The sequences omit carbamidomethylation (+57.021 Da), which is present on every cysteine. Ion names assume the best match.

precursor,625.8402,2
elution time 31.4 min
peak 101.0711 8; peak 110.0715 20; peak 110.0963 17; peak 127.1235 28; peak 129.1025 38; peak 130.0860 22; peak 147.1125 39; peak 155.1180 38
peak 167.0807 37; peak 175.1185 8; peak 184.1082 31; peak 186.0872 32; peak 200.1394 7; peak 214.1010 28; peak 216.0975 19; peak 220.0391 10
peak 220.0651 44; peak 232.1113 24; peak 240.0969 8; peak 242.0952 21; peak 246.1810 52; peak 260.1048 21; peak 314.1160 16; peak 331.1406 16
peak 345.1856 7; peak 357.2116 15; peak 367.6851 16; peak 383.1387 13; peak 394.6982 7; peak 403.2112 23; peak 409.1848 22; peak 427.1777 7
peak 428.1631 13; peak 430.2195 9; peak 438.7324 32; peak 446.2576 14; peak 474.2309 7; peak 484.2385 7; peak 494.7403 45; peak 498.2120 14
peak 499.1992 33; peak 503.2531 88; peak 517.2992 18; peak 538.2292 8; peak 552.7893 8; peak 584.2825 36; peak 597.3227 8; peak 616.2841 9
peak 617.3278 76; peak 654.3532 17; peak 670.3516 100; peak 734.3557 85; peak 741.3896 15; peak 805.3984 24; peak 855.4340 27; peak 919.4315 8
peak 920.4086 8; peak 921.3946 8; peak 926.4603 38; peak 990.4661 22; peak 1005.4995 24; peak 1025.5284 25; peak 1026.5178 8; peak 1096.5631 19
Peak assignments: 147.11 = y1; 246.18 = y2; 446.26 = y4; 517.30 = y5; 654.35 = y6; 1025.53 = y9; 1096.56 = y10; 155.12 = b1; 484.24 = b4; 597.32 = b5; 403.21 = b7++; 438.73 = b8++; 1005.50 = b9; 503.25 = b9++; 552.79 = b10++; 129.10 = y1-H2O; 130.09 = y1-NH3; 357.21 = y3-H2O; 394.70 = b7-NH3++; 430.22 = b8-NH3++; 494.74 = b9-NH3++; 127.12 = a1; 617.33 = precursor-NH3++; 409.18 = HAAE internal; 110.07 = imm(H)
Candidates, best first: {"[Delta:H(2)C(2)]-KAEELHAAEVK": "90%"}
PTMs: an acetaldehyde adduct on the N-terminus
Monoisotopic mass: 1249.6667 Da
Cleavages seen: 9 of 10
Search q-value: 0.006
Neutral mass: 1249.666 Da

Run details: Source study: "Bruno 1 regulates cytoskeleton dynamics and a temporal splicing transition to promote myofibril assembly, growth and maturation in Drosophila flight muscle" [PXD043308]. The sample derives from Drosophila melanogaster. Sample details: material: flight muscle. Proteolytic enzyme: trypsin. Instrument = Q Exactive HF; fragmentation = HCD.